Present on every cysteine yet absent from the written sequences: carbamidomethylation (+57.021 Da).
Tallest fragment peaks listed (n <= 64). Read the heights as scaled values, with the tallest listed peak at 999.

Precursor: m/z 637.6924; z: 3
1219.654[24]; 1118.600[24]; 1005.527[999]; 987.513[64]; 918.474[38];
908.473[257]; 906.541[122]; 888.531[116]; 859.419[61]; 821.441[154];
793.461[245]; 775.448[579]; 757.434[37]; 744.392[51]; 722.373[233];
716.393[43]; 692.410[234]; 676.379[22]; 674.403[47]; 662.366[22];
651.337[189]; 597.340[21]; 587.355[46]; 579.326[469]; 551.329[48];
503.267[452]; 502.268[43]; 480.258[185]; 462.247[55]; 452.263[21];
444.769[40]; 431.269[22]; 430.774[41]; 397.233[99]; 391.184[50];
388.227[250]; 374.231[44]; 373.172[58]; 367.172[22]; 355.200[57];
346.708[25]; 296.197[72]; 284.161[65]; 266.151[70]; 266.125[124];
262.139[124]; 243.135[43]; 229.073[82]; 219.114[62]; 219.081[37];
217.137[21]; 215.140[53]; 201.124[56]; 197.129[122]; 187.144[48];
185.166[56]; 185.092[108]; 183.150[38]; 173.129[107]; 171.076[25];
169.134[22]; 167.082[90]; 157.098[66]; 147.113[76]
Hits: {"HQTLVLTLPSVAFLEDK": 0.99}
Elemental formula: C88H143N21O26; Mass error: +2.1 ppm; Backbone bonds with an ion: 14 of 16; From protein: Large ribosomal subunit protein uL4m (Mrpl4, Q9DCU6); Order not shown by the fragments: H1-Q2, F13-L14
What each peak is:
  147.113 y1
  157.098 internal PS-CO
  167.082 internal PS-H2O
  185.092 internal PS
  187.144 internal TL-CO
  197.129 internal TL-H2O
  215.140 internal TL
  219.114 internal AF
  243.135 internal LE
  262.139 y2
  266.125 b2
  266.151 internal PSV-H2O
  284.161 internal PSV
  346.708 b6 2+
  355.200 internal PSVA
  367.172 b3
  373.172 y3-H2O
  388.227 b7-H2O 2+
  391.184 y3
  397.233 b7 2+
  431.269 internal VAFL
  444.769 b8-H2O 2+
  452.263 a4
  462.247 b4-H2O
  480.258 b4
  502.268 internal PSVAF
  503.267 y9 2+
  551.329 a5
  579.326 b5
  651.337 y5
  674.403 b6-H2O
  692.410 b6
  722.373 y6
  775.448 b7-H2O
  793.461 b7
  821.441 y7
  888.531 b8-H2O
  906.541 b8
  908.473 y8
  987.513 y9-H2O
  1005.527 y9
  1219.654 y11

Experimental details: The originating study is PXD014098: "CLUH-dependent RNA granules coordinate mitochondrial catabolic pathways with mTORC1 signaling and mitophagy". The sample was taken from Mus musculus. Sample details: material: primary hepatocytes; genotype: liver-specific Cluh knockout. The protein sample was treated with trypsin for digestion. Acquisition details: instrument Q Exactive, fragmentation HCD.